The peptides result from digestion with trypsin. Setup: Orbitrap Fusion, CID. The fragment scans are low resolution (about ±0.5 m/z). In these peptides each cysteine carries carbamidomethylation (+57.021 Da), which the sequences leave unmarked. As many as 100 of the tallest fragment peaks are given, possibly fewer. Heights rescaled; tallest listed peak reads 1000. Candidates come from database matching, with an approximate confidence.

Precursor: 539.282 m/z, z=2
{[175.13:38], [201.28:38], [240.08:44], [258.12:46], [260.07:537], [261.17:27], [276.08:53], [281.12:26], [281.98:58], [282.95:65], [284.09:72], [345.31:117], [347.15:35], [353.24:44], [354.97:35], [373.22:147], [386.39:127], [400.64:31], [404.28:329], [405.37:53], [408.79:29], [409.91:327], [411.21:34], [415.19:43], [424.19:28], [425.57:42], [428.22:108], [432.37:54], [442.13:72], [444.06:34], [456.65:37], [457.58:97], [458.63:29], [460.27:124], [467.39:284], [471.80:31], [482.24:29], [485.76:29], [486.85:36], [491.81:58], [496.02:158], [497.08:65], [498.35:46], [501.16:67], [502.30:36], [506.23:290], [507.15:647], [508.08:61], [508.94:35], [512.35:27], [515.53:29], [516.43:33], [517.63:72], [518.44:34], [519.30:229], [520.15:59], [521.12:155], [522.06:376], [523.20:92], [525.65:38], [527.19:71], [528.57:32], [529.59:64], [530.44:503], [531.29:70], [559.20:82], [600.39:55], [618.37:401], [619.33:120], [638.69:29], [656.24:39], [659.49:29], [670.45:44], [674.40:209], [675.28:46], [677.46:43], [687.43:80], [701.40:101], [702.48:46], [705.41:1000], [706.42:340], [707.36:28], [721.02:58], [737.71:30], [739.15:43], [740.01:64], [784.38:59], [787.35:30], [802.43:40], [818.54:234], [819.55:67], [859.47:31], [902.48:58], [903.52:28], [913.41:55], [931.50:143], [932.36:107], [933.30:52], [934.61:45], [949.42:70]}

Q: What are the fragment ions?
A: 705.41 = y6, 260.07 = b3, 530.44 = precursor-H2O²⁺, 618.37 = y5, 706.42 = y6+i, 404.28 = y3, 409.91 = y7²⁺, 467.39 = y8²⁺, 818.54 = y7, 519.30 = y4, 674.40 = b7, 496.02 = y9²⁺, 373.22 = b4, 931.50 = b9, 460.27 = b5, 619.33 = y5+i, 345.31 = a4, 932.36 = b9+i, 559.20 = b6, 687.43 = y6-H2O, 819.55 = y7+i, 520.15 = y4+i, 784.38 = b8-H2O, 600.39 = y5-H2O, 405.37 = y3+i, 675.28 = b7+i, 802.43 = b8

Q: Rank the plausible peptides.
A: SGDLSVDKEK
Confidence in the match: firm, 99%

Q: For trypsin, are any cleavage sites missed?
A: 1 in total, after K8.

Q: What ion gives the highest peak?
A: The signal at m/z 705.41 is annotated y6: the last 6 residues (SVDKEK), charge 1+.

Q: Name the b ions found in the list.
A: b3, b4, b5, b6, b7, b8 and b9.